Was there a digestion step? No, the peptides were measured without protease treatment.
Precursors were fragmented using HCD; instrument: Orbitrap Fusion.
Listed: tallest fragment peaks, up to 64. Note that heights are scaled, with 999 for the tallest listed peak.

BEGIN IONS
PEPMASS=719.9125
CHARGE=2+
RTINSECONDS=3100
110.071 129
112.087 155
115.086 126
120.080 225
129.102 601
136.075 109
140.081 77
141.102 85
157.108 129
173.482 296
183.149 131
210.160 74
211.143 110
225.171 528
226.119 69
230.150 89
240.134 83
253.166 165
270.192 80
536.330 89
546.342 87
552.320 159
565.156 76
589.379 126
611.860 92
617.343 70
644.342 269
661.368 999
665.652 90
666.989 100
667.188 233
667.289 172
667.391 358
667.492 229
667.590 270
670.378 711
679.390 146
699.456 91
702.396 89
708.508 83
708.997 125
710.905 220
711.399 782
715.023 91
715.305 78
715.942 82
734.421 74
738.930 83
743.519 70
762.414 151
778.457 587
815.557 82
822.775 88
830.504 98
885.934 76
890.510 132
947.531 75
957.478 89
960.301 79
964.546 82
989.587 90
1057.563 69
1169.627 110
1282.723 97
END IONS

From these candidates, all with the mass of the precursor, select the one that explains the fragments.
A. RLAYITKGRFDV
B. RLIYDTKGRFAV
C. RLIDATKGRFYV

Option: B; peptide: RLIYDTKGRFAV. b and y ion matches: 4 for A, 10 for B and 5 for C.

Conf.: 99%
Ions assigned:
778.457 → y7+
1169.627 → y10+
1282.723 → y11+
270.192 → b2+
546.342 → b4+
661.368 → b5+
762.414 → b6+
890.510 → b7+
947.531 → b8+
552.320 → b9++
253.166 → b2-NH3+
644.342 → b5-NH3+
617.343 → b10-NH3++
734.421 → a6+
710.905 → p-H2O++
711.399 → p-NH3++
112.087 → imm(R-NH3)
120.080 → imm(F)
136.075 → imm(Y)